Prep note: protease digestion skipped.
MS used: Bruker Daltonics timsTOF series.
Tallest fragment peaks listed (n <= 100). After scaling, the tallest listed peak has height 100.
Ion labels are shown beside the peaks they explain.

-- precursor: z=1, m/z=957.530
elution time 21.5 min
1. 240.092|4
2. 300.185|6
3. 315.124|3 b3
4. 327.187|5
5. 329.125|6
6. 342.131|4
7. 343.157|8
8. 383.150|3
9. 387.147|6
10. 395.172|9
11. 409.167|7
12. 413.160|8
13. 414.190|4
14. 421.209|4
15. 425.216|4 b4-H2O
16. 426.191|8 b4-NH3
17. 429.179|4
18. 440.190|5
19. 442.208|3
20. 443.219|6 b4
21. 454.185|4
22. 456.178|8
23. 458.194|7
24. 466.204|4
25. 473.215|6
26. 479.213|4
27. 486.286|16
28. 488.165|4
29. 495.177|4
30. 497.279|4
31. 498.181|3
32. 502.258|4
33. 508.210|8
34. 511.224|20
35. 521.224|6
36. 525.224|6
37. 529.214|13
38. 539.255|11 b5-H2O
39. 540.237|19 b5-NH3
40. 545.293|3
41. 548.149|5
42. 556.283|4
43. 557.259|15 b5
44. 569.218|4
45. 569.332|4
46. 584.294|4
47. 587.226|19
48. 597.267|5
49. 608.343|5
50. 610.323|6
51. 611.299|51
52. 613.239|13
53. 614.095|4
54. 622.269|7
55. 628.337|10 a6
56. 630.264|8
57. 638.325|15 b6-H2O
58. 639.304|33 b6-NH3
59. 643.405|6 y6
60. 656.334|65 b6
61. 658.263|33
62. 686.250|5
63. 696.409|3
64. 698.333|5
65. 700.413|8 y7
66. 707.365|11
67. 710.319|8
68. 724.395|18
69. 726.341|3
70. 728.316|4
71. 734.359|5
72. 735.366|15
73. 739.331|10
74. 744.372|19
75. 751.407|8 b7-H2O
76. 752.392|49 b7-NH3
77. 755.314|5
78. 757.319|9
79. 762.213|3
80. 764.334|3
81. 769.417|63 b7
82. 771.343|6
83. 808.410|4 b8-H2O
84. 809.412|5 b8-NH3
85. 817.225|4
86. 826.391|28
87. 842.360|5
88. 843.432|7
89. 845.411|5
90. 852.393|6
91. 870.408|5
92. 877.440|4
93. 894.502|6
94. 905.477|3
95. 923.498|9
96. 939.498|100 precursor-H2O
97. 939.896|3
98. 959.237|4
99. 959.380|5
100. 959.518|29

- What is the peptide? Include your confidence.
  QEGKNVIGL
Assignment confidence: 99%
Probably co-isolated: AEAAADEPAL/1 at m/z 957.45, with 300.185 is y3 | 343.157 is b4 | 414.190 is b5 | 529.214 is b6 | 658.263 is b7 | 755.314 is b8